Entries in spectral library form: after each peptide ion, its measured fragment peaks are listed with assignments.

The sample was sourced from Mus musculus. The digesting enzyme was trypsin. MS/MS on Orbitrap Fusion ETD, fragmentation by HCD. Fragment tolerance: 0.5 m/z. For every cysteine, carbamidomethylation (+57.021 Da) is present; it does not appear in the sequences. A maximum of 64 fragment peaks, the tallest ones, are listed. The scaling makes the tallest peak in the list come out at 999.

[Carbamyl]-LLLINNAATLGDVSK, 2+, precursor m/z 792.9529
129.09  279 [a(1) or y(1)-H2O]
130.12  63
147.10  70 [y(1)]
157.09  309 [b(1)]
185.17  59
199.15  148
227.18  172
228.19  82
229.17  59
234.15  94 [y(2)]
243.16  80
244.16  67
270.16  999 [b(2)]
271.22  153
333.17  64 [y(3)]
341.24  63
355.22  70 [a(3)]
383.19  460 [b(3)]
384.20  145 [b(3) isotope]
448.39  64 [y(4)]
505.36  224 [y(5)]
506.32  80 [y(5) isotope]
526.40  60
551.20  64
564.96  67
567.43  61
568.33  62
573.72  76
617.40  75
618.36  111 [y(6)]
630.74  63
653.54  60
664.44  57
697.17  60
706.36  61 [b(6)-H2O]
707.57  58
719.44  175 [y(7)]
720.46  129
724.60  63 [b(6)]
749.49  59
750.60  60
772.74  65
776.01  85
779.74  62
785.79  76
786.54  60
790.50  245 [y(8)]
795.52  77 [b(7)]
822.37  66
861.59  120 [y(9)]
862.50  88
864.65  58
975.61  98 [y(10)]
976.49  119
985.62  66
1089.57  329 [y(11)]
1090.59  324
1091.70  90
1185.62  67 [y(12)-NH3]
1186.70  57 [y(12)-NH3 isotope]
1202.74  178 [y(12)]
1203.66  215
1315.74  66 [y(13)]
1316.85  82
Confidence: fairly high

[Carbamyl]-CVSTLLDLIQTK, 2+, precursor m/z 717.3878
129.11  102 [y(1)-H2O]
133.04  197
136.05  68
147.14  86 [y(1)]
159.08  127
169.17  76
171.14  68
173.13  116
176.13  326 [a(1)]
185.16  69
187.16  71
201.14  87
204.06  999 [b(1)]
212.12  289
229.19  68
230.24  66
232.11  116
248.17  171 [y(2)]
257.09  103
260.18  89
303.14  534 [b(2)]
342.25  113
357.19  82
358.23  175 [y(3)-H2O]
359.23  223 [y(3)-NH3 or y(6)++]
371.27  68
372.16  172 [b(3)-H2O]
376.29  227 [y(3)]
390.24  68 [b(3)]
397.28  105
455.24  457
456.23  117
473.21  319 [b(4)-H2O]
474.22  66
489.33  200 [y(4)]
510.39  78
572.46  71
583.47  74
586.36  349 [b(5)-H2O]
587.34  100 [b(5)-H2O isotope]
602.52  196 [y(5)]
603.49  66 [y(5) isotope]
604.31  104 [b(5)]
696.43  148
697.45  94
744.50  243
745.50  125
809.31  171
830.55  538 [y(7)]
831.60  150 [y(7) isotope]
843.56  139
844.56  95
845.61  70
942.72  85
943.65  362 [y(8)]
944.57  158 [y(8) isotope]
1044.65  234 [y(9)]
1045.64  80 [y(9) isotope]
1092.64  67
1095.68  106
1131.71  489 [y(10)]
1132.71  155 [y(10) isotope]
1230.77  226 [y(11)]
1231.81  84 [y(11) isotope]
Confidence: fairly high